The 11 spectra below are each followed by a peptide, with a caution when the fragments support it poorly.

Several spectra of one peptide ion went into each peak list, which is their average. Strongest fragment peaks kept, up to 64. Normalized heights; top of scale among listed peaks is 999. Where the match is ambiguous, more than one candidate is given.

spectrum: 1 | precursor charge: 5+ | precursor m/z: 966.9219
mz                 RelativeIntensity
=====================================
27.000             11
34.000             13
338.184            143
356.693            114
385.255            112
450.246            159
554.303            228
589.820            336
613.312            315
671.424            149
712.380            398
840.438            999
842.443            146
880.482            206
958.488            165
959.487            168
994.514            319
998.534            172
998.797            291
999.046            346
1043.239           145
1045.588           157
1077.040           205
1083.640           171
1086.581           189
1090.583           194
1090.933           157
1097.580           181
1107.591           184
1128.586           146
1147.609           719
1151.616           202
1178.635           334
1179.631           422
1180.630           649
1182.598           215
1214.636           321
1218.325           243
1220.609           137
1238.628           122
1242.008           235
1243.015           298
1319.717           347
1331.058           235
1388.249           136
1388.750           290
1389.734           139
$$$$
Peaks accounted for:
y(6): 671.424
y(10): 1083.640
y(20)^2: 1086.581
y(25)^2: 1319.717
y(26)^2: 1388.249
y(32)^3: 1128.586
y(33)^3: 1147.609
y(34)^3: 1180.630
y(35)^3: 1218.325
y(36)^3: 1242.008
y(39)^3: 1331.058
b(4): 450.246
b(5): 613.312
b(6): 712.380
b(6)^2: 356.693
b(7): 840.438
b(9): 994.514
b(10): 1107.591
b(10)^2: 554.303
b(11): 1178.635
b(11)^2: 589.820
b(10)-NH3: 1090.583
b(11) M+1: 1179.631
y(26)^2 M+1: 1388.750
Candidates, best first:
1. HALQYVQPGLALVGDAAHTIHPLAGQGVNLGYRDVDALIDVLVNAR, good, 90%

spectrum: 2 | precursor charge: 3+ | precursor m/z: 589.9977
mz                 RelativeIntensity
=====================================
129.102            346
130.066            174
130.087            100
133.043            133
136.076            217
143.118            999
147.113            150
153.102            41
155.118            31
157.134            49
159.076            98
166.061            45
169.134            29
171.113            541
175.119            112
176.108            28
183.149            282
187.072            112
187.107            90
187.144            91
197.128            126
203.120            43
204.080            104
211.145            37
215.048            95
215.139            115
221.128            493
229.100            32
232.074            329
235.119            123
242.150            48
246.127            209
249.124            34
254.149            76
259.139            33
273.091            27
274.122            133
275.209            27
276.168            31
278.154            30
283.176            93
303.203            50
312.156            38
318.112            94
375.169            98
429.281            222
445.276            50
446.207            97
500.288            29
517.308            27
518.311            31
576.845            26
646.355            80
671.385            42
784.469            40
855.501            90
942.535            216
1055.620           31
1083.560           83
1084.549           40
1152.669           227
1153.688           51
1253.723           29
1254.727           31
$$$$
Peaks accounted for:
y(1): 147.113
y(2): 275.209
y(4): 429.281
y(6): 671.385
y(7): 784.469
y(8): 855.501
y(9): 942.535
y(10): 1055.620
y(11): 1152.669
y(11)^2: 576.845
y(12): 1253.723
b(2): 171.113
b(3): 242.150
y(1)-H2O: 129.102
y(1)-NH3: 130.087
b(2)-H2O: 153.102
a(2): 143.118
int(PGK): 283.176
int(C[Carbamidomethyl]IT): 375.169
int(AC[Carbamidomethyl]IT): 446.207
imm. C(cam): 133.043
y(11) M+1: 1153.688
y(12) M+1: 1254.727
Candidates, best first:
1. GLAC[Carbamidomethyl]ITPISALNQPGKK, firm, 99%

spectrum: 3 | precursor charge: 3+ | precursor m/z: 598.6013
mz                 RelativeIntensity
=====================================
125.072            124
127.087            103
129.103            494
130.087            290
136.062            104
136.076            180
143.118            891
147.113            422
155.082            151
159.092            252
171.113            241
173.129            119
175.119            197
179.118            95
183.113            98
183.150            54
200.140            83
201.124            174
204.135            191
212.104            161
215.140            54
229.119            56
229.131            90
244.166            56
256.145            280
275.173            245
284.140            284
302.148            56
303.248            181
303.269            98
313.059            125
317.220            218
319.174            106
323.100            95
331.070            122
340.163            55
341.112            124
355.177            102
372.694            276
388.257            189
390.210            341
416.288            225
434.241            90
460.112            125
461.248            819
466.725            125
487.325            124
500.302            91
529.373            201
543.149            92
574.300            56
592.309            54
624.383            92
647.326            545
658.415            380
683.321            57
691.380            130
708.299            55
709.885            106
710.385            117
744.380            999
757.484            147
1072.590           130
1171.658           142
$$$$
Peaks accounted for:
y(1): 175.119
y(3): 319.174
y(4): 390.210
y(5): 461.248
y(6): 647.326
y(7): 744.380
y(7)^2: 372.694
b(2): 171.113
y(3)-NH3: 302.148
a(2): 143.118
int(PWA): 355.177
imm. Y: 136.076
imm. W: 159.092
Candidates, best first:
1. GISYETAT[Phospho]FPWAASGR, speculative, 25%
2. GISY[Phospho]ETATFPWAASGR, speculative, 25%
3. GISYET[Phospho]ATFPWAASGR, speculative, 20%
4. GIS[Phospho]YETATFPWAASGR, speculative, 15%

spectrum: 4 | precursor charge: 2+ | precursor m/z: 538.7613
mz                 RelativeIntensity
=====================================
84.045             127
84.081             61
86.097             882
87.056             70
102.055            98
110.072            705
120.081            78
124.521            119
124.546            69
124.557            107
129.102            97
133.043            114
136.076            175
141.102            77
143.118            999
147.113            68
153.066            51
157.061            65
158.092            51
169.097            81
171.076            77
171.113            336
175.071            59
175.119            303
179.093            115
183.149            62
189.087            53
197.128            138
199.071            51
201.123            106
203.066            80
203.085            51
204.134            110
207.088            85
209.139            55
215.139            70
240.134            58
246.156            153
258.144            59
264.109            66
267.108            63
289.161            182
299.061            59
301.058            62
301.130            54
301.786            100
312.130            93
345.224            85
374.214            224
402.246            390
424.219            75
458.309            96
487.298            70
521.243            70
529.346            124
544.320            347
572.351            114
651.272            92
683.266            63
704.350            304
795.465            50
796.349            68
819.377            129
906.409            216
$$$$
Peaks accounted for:
y(1): 175.119
y(2): 246.156
y(3): 374.214
y(4): 487.298
y(5): 544.320
y(6): 704.350
y(7): 819.377
y(8): 906.409
b(2): 171.113
b(3): 258.144
y(1)-NH3: 158.092
b(3)-H2O: 240.134
a(2): 143.118
int(SD-CO): 175.071
int(LS): 201.123
int(SD): 203.066
imm. Q-NH3: 84.045
imm. L/I: 86.097
imm. C(cam): 133.043
Candidates, best first:
1. GLSDC[Carbamidomethyl]GIQAR, firm, 99%

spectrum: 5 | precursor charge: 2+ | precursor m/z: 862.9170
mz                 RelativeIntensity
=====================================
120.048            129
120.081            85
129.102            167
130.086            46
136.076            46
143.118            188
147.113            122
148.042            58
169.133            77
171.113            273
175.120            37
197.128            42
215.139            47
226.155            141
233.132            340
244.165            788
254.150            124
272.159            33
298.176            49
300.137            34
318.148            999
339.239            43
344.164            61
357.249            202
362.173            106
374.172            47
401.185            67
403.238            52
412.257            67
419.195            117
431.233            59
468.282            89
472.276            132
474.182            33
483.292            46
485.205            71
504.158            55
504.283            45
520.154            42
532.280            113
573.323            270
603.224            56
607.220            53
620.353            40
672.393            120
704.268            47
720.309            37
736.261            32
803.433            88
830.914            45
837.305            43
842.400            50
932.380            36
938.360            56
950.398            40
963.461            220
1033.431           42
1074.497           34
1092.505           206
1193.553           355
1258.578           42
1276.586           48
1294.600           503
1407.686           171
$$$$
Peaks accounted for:
y(1): 147.113
y(2): 244.165
y(3): 357.249
y(4): 472.276
y(5): 573.323
y(6): 672.393
y(7): 803.433
y(8): 963.461
y(9): 1092.505
y(10): 1193.553
y(11): 1294.600
y(12): 1407.686
b(2): 171.113
b(3): 318.148
b(4): 431.233
b(5): 532.280
y(1)-H2O: 129.102
y(1)-NH3: 130.086
y(2)-H2O: 226.155
y(3)-H2O: 339.239
y(9)-H2O: 1074.497
y(11)-H2O: 1276.586
b(3)-CH4SO: 254.150
b(3)-H2O: 300.137
b(5)-CH4SO: 468.282
a(2): 143.118
a(4): 403.238
a(5): 504.283
precursor-CH4SO^2: 830.914
int(IT-H2O): 197.128
int(IT): 215.139
int(M[Oxidation]IT-H2O): 344.164
int(M[Oxidation]IT): 362.173
Candidates, best first:
1. GLM[Oxidation]ITTEC[Carbamidomethyl]MVTDLPK, firm, 99%

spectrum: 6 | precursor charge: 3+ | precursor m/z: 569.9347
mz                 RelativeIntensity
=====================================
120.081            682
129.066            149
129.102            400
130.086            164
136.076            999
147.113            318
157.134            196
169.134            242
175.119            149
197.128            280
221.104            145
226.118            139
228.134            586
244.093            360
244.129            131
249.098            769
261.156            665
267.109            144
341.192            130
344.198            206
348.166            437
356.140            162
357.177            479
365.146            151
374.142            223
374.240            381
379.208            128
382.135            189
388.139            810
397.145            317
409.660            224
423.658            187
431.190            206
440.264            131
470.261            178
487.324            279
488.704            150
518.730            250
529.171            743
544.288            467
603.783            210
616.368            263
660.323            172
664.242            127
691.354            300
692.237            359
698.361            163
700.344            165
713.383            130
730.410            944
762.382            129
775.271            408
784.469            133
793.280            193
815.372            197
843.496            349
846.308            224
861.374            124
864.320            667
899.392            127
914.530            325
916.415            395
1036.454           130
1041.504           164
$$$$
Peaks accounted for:
y(1): 147.113
y(2): 261.156
y(3): 374.240
y(4): 487.324
y(5): 616.368
b(2): 267.109
b(3): 382.135
b(4): 529.171
b(5): 692.237
b(6): 793.280
b(6)^2: 397.145
b(7): 864.320
y(1)-H2O: 129.102
y(1)-NH3: 130.086
y(2)-NH3: 244.129
y(6)-H2O: 713.383
b(2)-H2O: 249.098
b(6)-H2O: 775.271
b(6)-H2O^2: 388.139
b(7)-H2O: 846.308
b(7)-H2O^2: 423.658
a(5): 664.242
int(IN): 228.134
int(ELIN): 470.261
imm. Y: 136.076
Candidates, best first:
1. HEDM[Oxidation]YTAIN[Deamidated]ELINK, firm, 99%

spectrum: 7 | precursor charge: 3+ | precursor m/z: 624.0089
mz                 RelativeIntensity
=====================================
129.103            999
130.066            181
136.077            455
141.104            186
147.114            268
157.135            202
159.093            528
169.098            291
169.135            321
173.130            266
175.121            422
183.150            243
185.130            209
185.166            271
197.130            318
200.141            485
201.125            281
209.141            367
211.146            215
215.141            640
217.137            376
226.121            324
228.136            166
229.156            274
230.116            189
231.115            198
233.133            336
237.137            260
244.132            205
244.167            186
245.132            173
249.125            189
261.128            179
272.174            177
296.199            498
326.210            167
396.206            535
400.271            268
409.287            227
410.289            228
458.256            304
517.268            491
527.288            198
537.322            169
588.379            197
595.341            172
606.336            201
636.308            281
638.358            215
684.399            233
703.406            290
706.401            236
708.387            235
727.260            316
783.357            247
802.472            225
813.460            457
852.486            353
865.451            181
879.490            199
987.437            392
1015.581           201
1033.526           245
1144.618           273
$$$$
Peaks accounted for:
y(1): 175.121
y(3): 400.271
y(5): 684.399
b(2): 237.137
a(2): 209.141
imm. Y: 136.077
Candidates, best first:
1. HVLGYLQDFLFHPKR, good, 90%

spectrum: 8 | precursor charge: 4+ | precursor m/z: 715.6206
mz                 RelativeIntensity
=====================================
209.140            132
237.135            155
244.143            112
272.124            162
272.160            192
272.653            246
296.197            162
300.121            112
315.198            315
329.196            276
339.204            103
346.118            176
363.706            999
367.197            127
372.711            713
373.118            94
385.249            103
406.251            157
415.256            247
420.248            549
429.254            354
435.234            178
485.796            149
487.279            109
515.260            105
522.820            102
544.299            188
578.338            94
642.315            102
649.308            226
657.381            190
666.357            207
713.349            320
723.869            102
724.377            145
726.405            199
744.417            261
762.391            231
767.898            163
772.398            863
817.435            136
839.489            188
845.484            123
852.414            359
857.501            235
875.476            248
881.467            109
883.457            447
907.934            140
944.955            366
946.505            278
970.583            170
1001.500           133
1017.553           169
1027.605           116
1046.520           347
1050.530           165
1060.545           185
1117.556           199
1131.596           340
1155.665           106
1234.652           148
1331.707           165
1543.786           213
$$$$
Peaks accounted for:
y(5): 649.308
y(6): 762.391
y(7): 875.476
y(8): 946.505
y(9): 1017.553
y(10): 1131.596
y(12): 1331.707
y(12)^2: 666.357
y(13)^2: 723.869
y(14): 1543.786
y(14)^2: 772.398
y(15)^2: 852.414
b(2): 237.135
b(4): 487.279
b(4)^2: 244.143
b(5): 544.299
b(5)^2: 272.653
b(6): 657.381
b(6)^2: 329.196
b(7): 744.417
b(7)^2: 372.711
b(8): 857.501
b(8)^2: 429.254
b(9): 970.583
b(9)^2: 485.796
b(10): 1027.605
y(16)-H2O^2: 907.934
b(7)-H2O: 726.405
b(7)-H2O^2: 363.706
b(8)-H2O: 839.489
b(8)-H2O^2: 420.248
a(2): 209.140
int(PDS): 300.121
int(C[Carbamidomethyl]PD): 373.118
y(13)^2 M+1: 724.377
Candidates, best first:
1. HVLHGISLLGQ[Deamidated]C[Carbamidomethyl]PDSINAALIC[Carbamidomethyl]RGEK, good, 95%

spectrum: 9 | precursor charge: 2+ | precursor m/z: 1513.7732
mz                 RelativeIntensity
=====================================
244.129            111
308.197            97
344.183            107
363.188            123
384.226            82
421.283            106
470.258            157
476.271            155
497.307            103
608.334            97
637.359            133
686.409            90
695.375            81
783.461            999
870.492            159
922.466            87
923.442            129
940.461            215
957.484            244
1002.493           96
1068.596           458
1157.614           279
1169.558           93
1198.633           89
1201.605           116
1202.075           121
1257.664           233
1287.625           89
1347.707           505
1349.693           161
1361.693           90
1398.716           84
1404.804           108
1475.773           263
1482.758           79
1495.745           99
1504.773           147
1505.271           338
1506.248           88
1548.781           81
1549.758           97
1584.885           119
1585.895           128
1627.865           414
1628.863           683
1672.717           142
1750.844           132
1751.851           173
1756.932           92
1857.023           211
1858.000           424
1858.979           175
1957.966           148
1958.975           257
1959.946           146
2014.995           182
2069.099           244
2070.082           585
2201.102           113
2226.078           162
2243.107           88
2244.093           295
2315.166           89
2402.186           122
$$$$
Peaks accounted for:
y(3): 363.188
y(4): 476.271
y(6): 686.409
y(7): 783.461
y(8): 870.492
y(10): 1068.596
y(15): 1627.865
y(17): 1857.023
y(19): 2069.099
y(21): 2315.166
y(22): 2402.186
y(22)^2: 1201.605
b(4): 384.226
b(5): 497.307
b(18): 1958.975
b(21): 2244.093
y(2)-H2O: 244.129
b(6)-NH3: 608.334
b(7)-NH3: 695.375
b(9)-H2O: 940.461
b(21)-H2O: 2226.078
precursor-H2O^2: 1504.773
precursor-NH3^2: 1505.271
int(PPI): 308.197
int(PPII): 421.283
int(PPIITD): 637.359
y(15) M+1: 1628.863
y(17) M+1: 1858.000
y(17) M+2: 1858.979
y(19) M+1: 2070.082
Candidates, best first:
1. GVLNLQSN[Deamidated]MPDTKPGLYEPTSPPIITDK, good, 90%

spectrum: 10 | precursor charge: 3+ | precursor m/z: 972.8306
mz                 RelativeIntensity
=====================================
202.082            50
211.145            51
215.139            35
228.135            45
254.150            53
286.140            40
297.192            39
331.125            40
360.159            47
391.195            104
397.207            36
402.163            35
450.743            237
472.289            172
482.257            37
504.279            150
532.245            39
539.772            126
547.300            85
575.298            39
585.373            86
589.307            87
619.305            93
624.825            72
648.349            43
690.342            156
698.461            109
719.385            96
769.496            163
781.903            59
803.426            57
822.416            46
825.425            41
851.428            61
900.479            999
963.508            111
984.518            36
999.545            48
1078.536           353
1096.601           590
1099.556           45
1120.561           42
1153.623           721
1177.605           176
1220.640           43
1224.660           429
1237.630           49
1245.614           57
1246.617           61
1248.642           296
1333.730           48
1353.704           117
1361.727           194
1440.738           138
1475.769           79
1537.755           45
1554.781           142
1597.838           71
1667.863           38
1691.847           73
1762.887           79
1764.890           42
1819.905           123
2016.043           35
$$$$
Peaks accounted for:
y(3): 391.195
y(4): 504.279
y(5): 619.305
y(6): 690.342
y(7): 803.426
y(8): 900.479
y(8)^2: 450.743
y(9): 999.545
y(10): 1096.601
y(11): 1153.623
y(12): 1224.660
y(13): 1353.704
y(14): 1440.738
y(21)^2: 1099.556
b(5): 547.300
b(6): 648.349
b(7): 719.385
b(9): 963.508
b(9)^2: 482.257
b(10): 1078.536
b(10)^2: 539.772
b(11): 1177.605
b(11)^2: 589.307
b(12): 1248.642
b(12)^2: 624.825
b(13): 1361.727
y(15)-H2O: 1537.755
a(12): 1220.640
a(13): 1333.730
int(PL): 211.145
int(GPV): 254.150
int(DVA): 286.140
int(MLD): 360.159
int(PLAD): 397.207
Candidates, best first:
1. GRYAVTAMLDVALN[Deamidated]SEAGPVPLADISER, firm, 99%

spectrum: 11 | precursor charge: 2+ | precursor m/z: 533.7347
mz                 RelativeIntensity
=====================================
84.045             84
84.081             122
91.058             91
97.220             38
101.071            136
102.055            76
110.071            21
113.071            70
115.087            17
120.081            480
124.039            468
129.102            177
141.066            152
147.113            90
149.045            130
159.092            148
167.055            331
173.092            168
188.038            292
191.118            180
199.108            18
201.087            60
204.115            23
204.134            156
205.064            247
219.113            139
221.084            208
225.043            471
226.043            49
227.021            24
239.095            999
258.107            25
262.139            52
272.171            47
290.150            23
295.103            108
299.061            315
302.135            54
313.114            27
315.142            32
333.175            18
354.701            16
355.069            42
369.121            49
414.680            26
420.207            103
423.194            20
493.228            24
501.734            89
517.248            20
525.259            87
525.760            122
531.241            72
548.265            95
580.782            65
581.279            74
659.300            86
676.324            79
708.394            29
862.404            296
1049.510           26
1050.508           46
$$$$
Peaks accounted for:
y(1): 147.113
y(2): 204.134
y(3): 333.175
y(4): 420.207
y(5): 548.265
y(6): 676.324
y(7): 862.404
b(2): 205.064
y(1)-H2O: 129.102
y(5)-NH3: 531.241
y(6)-NH3: 659.300
y(7)-NH3^2: 423.194
b(2)-CH4SO: 141.066
precursor-CH4SO^2: 501.734
imm. E-H2O: 84.045
imm. K-NH3: 84.081
imm. Q: 101.071
imm. E: 102.055
imm. W: 159.092
Candidates, best first:
1. GM[Oxidation]WQQSEGK, firm, 99%

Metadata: The sample was sourced from Escherichia coli. Note that fragmentation was by HCD.